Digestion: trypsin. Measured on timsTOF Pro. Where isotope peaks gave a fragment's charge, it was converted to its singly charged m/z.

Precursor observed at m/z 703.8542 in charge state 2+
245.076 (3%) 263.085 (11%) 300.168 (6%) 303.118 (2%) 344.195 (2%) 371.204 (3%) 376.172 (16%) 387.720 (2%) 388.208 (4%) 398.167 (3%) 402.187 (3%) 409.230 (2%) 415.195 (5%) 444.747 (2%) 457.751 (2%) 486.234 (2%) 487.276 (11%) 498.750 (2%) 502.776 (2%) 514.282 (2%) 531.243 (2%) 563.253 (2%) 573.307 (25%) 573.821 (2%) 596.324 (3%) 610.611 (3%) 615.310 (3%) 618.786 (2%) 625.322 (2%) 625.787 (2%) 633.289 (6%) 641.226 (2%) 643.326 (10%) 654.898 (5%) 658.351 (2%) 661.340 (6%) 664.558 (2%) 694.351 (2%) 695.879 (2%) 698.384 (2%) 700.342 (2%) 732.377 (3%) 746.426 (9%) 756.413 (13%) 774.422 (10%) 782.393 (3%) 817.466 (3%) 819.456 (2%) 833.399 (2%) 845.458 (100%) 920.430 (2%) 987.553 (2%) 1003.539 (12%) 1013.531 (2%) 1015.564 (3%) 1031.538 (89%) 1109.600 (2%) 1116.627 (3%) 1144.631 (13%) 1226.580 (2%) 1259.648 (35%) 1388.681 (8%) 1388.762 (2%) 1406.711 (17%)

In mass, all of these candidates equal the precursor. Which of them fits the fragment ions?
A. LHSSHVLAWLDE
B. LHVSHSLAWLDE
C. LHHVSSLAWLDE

C
b and y ions matched to peaks: 10 for A, 11 for B and 14 for C.

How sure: 99%
Assignments: 245.076 is y2-H2O, 263.085 is y2, 300.168 is WL internal, 371.204 is LAW internal, 376.172 is y3, 387.720 is b7²⁺, 388.208 is b3, 415.195 is WLD internal, 486.234 is AWLD internal, 487.276 is b4, 633.289 is y5, 643.326 is b6-H2O, 661.340 is b6, 746.426 is a7, 756.413 is b7-H2O, 774.422 is b7, 817.466 is a8, 833.399 is y7, 845.458 is b8, 920.430 is y8, 1003.539 is a9, 1013.531 is b9-H2O, 1031.538 is b9, 1116.627 is a10, 1144.631 is b10, 1259.648 is b11